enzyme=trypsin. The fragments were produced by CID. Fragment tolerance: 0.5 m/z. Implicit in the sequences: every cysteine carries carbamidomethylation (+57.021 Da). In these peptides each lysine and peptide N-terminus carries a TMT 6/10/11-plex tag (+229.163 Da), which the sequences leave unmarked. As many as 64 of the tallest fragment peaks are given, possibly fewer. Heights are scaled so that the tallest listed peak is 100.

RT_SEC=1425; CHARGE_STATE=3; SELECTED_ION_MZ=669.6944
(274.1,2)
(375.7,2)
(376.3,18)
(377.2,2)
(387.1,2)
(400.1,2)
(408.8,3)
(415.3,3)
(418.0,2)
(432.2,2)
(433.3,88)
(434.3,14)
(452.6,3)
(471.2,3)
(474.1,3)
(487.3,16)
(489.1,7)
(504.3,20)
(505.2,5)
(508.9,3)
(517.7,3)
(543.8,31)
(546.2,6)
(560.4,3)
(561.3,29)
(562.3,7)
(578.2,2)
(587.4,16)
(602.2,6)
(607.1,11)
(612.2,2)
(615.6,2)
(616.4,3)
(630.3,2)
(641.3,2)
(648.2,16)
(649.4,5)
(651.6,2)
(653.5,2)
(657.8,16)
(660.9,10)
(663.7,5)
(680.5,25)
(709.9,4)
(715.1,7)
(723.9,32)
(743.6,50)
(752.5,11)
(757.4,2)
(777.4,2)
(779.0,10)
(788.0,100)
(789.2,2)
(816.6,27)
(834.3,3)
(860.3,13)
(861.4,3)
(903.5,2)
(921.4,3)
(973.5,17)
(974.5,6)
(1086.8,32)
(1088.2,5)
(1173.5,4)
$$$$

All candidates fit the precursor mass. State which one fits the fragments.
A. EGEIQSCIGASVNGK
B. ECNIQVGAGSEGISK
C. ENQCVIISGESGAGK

It is C, ENQCVIISGESGAGK. How many b and y ions match? 6 for A, 4 for B and 14 for C.

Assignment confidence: very high, 99%
Ions assigned:
  376.3 y1
  377.2 y1 M+1
  415.3 y2-18
  433.3 y2
  434.3 y2 M+1
  487.3 b6^2 or y3-17
  504.3 y3
  505.2 y3 M+1
  517.7 y9^2
  543.8 b7^2
  561.3 y4
  562.3 y4 M+1
  578.2 b8-18^2
  587.4 b8^2
  607.1 b9-18^2
  648.2 y5
  680.5 b10^2
  723.9 b11^2
  743.6 b12-18^2
  752.5 b12^2
  777.4 y6
  779.0 b13-18^2
  788.0 b13^2
  816.6 b14^2 or y14-17^2
  834.3 y7
  860.3 b5
  861.4 b5 M+1
  921.4 y8
  973.5 b6
  974.5 b6 M+1
  1173.5 b8